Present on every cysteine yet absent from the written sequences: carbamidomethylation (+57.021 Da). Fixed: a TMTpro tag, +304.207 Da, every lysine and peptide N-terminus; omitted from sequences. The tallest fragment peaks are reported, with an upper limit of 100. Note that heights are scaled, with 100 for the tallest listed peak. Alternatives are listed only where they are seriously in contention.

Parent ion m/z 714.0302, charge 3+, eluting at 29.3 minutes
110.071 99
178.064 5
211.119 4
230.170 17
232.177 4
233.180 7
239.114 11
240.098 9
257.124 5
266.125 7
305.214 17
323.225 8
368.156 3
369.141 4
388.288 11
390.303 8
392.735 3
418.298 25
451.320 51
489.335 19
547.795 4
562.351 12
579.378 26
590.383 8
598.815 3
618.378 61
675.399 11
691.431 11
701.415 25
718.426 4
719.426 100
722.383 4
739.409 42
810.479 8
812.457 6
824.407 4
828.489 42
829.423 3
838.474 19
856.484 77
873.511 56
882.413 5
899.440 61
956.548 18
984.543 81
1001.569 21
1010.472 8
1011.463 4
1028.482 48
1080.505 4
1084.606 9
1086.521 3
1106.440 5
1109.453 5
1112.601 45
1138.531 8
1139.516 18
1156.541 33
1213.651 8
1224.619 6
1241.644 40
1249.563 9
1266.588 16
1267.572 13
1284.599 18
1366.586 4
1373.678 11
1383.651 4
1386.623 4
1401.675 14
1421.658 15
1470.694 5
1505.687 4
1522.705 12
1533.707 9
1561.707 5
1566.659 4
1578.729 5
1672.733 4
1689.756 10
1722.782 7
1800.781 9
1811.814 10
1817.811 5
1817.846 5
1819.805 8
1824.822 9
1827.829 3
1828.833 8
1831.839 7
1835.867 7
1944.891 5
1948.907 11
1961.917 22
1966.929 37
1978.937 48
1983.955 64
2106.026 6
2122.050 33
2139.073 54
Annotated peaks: 451.320 -> y1 +K, 579.378 -> y2 +Q, 739.409 -> y3 +C, 899.440 -> y4 +C, 1028.482 -> y5 +E, 1156.541 -> y6 +Q, 1284.599 -> y7 +Q, 1421.658 -> y8 +H, 1522.705 -> y9 +T, 1722.782 -> y11 +AE, 418.298 -> b1 +L, 489.335 -> b2 +A, 618.378 -> b3 +E, 719.426 -> b4 +T, 856.484 -> b5 +H, 984.543 -> b6 +Q, 1112.601 -> b7 +Q, 1241.644 -> b8 +E, 1401.675 -> b9 +C, 1561.707 -> b10 +C, 1689.756 -> b11 +Q, 562.351 -> y2-NH3, 722.383 -> y3-NH3, 882.413 -> y4-NH3, 1010.472 -> y5-H2O, 1011.463 -> y5-NH3, 1138.531 -> y6-H2O, 1139.516 -> y6-NH3, 1266.588 -> y7-H2O, 1267.572 -> y7-NH3, 1505.687 -> y9-NH3, 701.415 -> b4-H2O, 838.474 -> b5-H2O, 547.795 -> b7-H2O(2+), 1224.619 -> b8-NH3, 1672.733 -> b11-NH3, 390.303 -> a1, 590.383 -> a3, 691.431 -> a4, 828.489 -> a5, 956.548 -> a6, 1084.606 -> a7, 1213.651 -> a8, 1373.678 -> a9, 1533.707 -> a10, 211.119 -> internal-TH-CO, 239.114 -> internal-TH, 257.124 -> internal-QQ, 266.125 -> internal-HQ, 368.156 -> internal-ETH, 110.071 -> imm H, 305.214 -> intact tag
What it could be:
#1 LAETHQQECCQK, probability 99%
Elemental formula: C76[13C]14H148N22[15N]4O29S2 | Monoisotopic mass: 2139.0698 Da | Precursor error: -0.5 ppm | Matched intensity: 67% | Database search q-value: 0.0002 | Order not shown by the fragments: none

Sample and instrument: The sample originates from Rattus norvegicus. Sample conditions: material: hippocampus; time: young adult (8 weeks old at start); tmt mix: ethanol gavage and water gavage rats; fraction: 21. Proteins were cut into peptides with trypsin. What were the spectra measured on? Q Exactive HF.